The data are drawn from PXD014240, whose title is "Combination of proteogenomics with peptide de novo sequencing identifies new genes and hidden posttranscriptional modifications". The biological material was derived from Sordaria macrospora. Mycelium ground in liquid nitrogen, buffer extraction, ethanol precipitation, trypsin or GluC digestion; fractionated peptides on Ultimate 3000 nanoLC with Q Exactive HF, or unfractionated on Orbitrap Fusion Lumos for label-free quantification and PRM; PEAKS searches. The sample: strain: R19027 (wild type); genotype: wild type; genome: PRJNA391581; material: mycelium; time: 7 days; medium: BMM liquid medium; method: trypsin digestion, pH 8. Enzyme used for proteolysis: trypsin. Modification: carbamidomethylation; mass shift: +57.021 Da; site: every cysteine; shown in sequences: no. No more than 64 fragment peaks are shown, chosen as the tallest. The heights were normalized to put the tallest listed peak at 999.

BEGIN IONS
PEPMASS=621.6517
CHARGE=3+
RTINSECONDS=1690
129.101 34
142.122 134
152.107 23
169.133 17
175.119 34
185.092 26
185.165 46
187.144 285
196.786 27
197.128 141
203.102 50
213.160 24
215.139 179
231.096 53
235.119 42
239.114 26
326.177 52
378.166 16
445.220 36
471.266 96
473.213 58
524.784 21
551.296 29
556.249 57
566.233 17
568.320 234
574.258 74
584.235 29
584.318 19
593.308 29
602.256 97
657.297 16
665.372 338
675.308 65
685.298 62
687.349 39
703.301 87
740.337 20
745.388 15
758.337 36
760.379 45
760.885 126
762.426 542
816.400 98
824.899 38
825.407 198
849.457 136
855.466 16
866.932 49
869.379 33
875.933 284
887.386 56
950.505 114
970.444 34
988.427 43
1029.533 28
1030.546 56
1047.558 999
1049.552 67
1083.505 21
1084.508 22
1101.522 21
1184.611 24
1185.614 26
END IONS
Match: ITEFSTHPTSPPPPQAR - 0.99
Molecular formula: C83H127N23O26; Precursor mass error: +0.5 ppm; Share of listed intensity explained: 62%; Bonds covered: 11 of 16; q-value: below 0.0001; Protein match: Exocyst complex component Sec3 PIP2-binding N-terminal domain-containing protein (SMACR_00690, A0A8S8ZXZ4); Protein positions: 42-58; Organism: Sordaria macrospora
Assigned peaks: 175.12 [y1], 185.09 [internal SP], 187.14 [a2], 197.13 [b2-H2O], 203.10 [internal TE-CO], 215.14 [b2], 231.10 [internal TE], 235.12 [internal HP], 239.11 [internal TH], 378.17 [internal TEF], 471.27 [y4], 473.21 [internal FSTH], 551.30 [y5-NH3], 568.32 [y5], 665.37 [y6], 760.38 [y14++], 762.43 [y7], 824.90 [y15++], 849.46 [y8], 950.51 [y9], 1047.56 [y10], 1083.51 [b10-H2O], 1084.51 [b10-H2O isotope], 1101.52 [b10], 1184.61 [y11], 1185.61 [y11 isotope]